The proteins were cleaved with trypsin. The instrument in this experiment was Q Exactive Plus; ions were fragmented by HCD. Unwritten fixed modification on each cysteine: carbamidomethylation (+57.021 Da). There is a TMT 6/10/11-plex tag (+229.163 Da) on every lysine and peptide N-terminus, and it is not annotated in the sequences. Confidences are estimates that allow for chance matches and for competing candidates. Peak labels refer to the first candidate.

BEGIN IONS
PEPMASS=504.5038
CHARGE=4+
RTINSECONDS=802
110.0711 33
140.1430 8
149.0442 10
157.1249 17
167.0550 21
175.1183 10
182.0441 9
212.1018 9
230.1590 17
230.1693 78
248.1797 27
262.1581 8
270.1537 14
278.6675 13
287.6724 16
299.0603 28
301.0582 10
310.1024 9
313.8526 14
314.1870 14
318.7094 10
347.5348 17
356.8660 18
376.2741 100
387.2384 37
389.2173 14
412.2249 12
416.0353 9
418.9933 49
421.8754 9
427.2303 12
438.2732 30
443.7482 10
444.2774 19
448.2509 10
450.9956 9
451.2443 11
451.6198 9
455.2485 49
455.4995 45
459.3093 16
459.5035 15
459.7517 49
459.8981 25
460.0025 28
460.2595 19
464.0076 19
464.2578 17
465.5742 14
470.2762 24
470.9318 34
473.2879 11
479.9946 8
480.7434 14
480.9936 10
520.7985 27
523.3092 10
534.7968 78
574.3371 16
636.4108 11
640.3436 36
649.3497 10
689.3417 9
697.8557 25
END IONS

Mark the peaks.
110.0711 = H immonium, 230.1590 = y(2)-CH4SO++, 230.1693 = whole tag, 262.1581 = y(2)++, 318.7094 = b(3)++, 376.2741 = y(1)+, 387.2384 = b(4)++, 421.8754 = b(8)+++, 459.3093 = y(2)-CH4SO+, 470.2762 = b(6)-H3PO4++, 523.3092 = y(2)+, 534.7968 = b(7)-H3PO4++, 574.3371 = y(3)-CH4SO+, 636.4108 = b(3)+, 640.3436 = b(9)-H3PO4++, 697.8557 = b(10)-H3PO4++

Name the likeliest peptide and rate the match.
  LHRHPS[+79.9663]EPNDM[+15.9949]K	99%